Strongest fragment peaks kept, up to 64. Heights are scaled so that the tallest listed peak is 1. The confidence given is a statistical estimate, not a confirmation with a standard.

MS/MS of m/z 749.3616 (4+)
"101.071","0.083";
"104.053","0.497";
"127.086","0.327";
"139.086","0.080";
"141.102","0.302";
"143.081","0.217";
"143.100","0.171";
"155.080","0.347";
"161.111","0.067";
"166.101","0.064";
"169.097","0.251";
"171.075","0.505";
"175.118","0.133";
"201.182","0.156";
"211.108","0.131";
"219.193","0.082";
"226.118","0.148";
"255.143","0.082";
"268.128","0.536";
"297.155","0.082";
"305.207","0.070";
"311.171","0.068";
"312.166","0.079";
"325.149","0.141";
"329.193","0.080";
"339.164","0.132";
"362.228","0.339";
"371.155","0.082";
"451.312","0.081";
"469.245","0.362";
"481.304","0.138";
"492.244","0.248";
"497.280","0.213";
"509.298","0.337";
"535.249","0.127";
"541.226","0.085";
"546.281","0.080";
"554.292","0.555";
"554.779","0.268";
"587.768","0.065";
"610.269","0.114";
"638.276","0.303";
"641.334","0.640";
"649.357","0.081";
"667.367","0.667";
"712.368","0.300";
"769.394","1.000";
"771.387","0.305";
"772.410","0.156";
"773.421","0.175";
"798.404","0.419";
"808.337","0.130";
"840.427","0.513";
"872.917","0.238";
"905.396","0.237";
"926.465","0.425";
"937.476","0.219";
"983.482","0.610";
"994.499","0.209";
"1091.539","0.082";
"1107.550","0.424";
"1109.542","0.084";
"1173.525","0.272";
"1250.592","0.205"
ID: [iTRAQ8plex]-GFTGMQGPP[Oxidation]GPP[Oxidation]GPSGEP[Oxidation]GPAGASGPAGPR
How sure: 0.55
Other possibilities: something unlisted, probability 0.45
Annotated peaks:
175.118 y1
329.193 y3
497.280 y5
554.292 y6
641.334 y7
712.368 y8
769.394 y9
840.427 y10
937.476 y11
469.245 y11++
994.499 y12
1107.550 y13
872.917 y20++
362.228 b1
509.298 b2
667.367 b4
798.404 b5
926.465 b6
983.482 b7
1250.592 b10
255.143 y2-NH3
312.166 y3-NH3
649.357 b4-H2O
481.304 a2
127.086 GP-CO internal
141.102 PA-CO internal
143.081 P[Oxidation]G-CO internal
155.080 GP internal
169.097 PA internal
171.075 P[Oxidation]G internal
211.108 PP[Oxidation] internal
226.118 GPA internal
268.128 GPP[Oxidation] internal
297.155 PAGA internal
325.149 GPP[Oxidation]G internal
339.164 P[Oxidation]GPA internal
371.155 PSGE internal
535.249 PP[Oxidation]GPP[Oxidation]G internal
101.071 Imm-Q
104.053 Imm-M

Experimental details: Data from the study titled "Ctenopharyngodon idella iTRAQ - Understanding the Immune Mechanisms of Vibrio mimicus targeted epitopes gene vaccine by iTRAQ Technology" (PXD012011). Source species: Ctenopharyngodon idella. Digestion was done with trypsin. Note that the instrument was Q Exactive.